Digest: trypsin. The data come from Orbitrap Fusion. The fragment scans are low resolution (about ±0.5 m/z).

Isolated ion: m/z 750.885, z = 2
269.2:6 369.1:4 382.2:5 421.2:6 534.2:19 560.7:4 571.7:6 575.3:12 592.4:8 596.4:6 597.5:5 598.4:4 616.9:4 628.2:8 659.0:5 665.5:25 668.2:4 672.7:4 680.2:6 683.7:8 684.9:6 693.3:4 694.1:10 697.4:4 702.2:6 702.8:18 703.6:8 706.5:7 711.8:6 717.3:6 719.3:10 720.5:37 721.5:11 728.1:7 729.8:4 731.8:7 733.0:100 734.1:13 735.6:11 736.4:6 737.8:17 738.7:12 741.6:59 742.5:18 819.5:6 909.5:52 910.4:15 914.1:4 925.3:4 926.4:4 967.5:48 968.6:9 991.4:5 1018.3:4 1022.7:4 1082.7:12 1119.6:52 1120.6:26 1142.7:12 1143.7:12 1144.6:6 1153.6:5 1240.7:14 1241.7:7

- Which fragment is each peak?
  741.6: precursor-H2O++, 967.5: y9, 534.2: b5, 1240.7: y12, 1082.7: y10, 968.6: y9 isotope, 1153.6: y11

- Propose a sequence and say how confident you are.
  IM(ox)SADPPDVVEALK
Certainty: 99%

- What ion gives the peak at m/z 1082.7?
  The ion at m/z 1082.7 is y10, corresponding to the last 10 residues (DPPDVVEALK), charge 1+.